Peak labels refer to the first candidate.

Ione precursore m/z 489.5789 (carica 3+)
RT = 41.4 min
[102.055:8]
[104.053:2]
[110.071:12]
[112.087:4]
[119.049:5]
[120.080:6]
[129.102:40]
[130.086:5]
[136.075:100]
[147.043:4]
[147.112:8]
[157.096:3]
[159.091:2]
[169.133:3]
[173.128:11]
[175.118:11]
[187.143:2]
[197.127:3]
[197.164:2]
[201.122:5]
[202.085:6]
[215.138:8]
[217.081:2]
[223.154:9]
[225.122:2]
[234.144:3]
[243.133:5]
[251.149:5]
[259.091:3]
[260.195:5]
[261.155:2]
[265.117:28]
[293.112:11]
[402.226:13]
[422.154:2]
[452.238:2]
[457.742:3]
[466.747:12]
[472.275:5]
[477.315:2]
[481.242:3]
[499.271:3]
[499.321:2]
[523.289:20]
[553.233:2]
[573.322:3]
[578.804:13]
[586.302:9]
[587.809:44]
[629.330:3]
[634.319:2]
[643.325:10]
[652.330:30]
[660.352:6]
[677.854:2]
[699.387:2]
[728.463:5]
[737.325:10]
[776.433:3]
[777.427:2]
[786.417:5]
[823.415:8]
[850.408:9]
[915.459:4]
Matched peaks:
175.12 → y1 +R
402.23 → y7^2+
466.75 → y8^2+ +E
523.29 → y9^2+ +L
587.81 → y10^2+ +E
652.33 → y11^2+ +E
293.11 → b2 +YE
422.15 → b3 +E
499.27 → y4-NH3
586.30 → y5-NH3
699.39 → y6-NH3
786.42 → y7-NH3
915.46 → y8-NH3
457.74 → y8-H2O^2+
578.80 → y10-H2O^2+
643.33 → y11-H2O^2+
265.12 → a2
173.13 → internal-SL-CO
201.12 → internal-SL
215.14 → internal-EL-CO
217.08 → internal-ES
225.12 → internal-EL-H2O
243.13 → internal-EL
259.09 → internal-EE
102.06 → immonium E
112.09 → immonium R-NH3
136.08 → immonium Y
Candidates:
1. YEELESLSANRR, 99%
Chemical formula: C61H99N19O23
Theoretical neutral mass: 1465.7161 Da
Precursor error: -0.9 ppm
Intensity explained: 65%
Protein's organism: Sparus aurata
Observed mass: 1465.715 Da

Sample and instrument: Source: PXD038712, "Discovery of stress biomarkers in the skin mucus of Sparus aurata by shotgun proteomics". Taxonomy: Sparus aurata. Sample conditions: material: skin mucus; treatment: hypoxia. The protease used was trypsin. Instrument for these spectra: Q Exactive.